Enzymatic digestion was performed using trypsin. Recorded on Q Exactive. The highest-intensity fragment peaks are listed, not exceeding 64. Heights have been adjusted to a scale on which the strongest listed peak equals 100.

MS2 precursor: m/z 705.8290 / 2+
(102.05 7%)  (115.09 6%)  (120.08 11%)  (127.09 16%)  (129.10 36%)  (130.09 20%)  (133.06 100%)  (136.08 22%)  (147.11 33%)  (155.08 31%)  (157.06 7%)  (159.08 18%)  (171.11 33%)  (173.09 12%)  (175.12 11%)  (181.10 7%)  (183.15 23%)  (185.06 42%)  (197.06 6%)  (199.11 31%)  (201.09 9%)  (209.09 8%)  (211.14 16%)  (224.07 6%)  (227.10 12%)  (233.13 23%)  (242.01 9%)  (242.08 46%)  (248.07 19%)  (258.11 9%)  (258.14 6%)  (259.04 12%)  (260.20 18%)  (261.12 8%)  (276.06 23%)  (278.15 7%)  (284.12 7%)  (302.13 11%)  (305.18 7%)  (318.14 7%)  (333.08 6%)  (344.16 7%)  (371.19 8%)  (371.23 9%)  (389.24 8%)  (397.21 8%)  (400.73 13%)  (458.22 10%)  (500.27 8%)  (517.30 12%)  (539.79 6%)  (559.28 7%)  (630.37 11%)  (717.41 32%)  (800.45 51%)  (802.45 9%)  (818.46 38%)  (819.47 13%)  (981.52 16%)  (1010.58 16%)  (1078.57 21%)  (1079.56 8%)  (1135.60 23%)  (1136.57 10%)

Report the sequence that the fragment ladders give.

Converting the precursor at m/z 705.8290 (2+) to neutral mass gives 1409.643 Da.

In the y series, reading runs from the C-terminus and begins at water plus a proton (19.018):
y1 147.11: +128.09 = K
y2 260.20: +113.09 = L/I
y3 389.24: +129.04 = E
y4 517.30: +128.06 = Q
y5 630.37: +113.07 = L/I
y6 717.41: +87.04 = S
y7 818.46: +101.05 = T
y8 981.52: +163.06 = Y
y9 1078.57: +97.05 = P
y10 1135.60: +57.03 = G
MH+ - last y ion: 275.05 = maybe C(+57.02) + D; order not shown

With a proton (1.007) as the starting point, the b ladder from the N-terminus reads:
b2 276.06: +275.05 = maybe C(+57.02) + D; order not shown
b3 333.08: +57.02 = G

Sequence with mass gaps: {275.05}GPYTSLQELK. Mass does not tell L from I, so L stands for either.

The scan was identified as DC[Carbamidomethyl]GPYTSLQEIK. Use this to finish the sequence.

The gap of 275.05 is DC[Carbamidomethyl], calculated 275.058.
Peptide mass: 1409.650 Da (calculated).

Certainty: confident, 99%
Explained peaks: y1 +K 147.11; y2 +I 260.20; y3 +E 389.24; y4 +Q 517.30; y5 +L 630.37; y6 +S 717.41; y7 +T 818.46; y8 +Y 981.52; y9 +P 1078.57; y9^2 539.79; y10 +G 1135.60; b2 +DC[Carbamidomethyl] 276.06; b3 +G 333.08; y1-H2O 129.10; y1-NH3 130.09; y3-H2O 371.23; y4-NH3 500.27; y7-H2O 800.45; y7-H2O^2 400.73; a2 248.07; internal GPY 318.14; internal LQE 371.19; internal SLQE 458.22; immonium E 102.05; immonium Y 136.08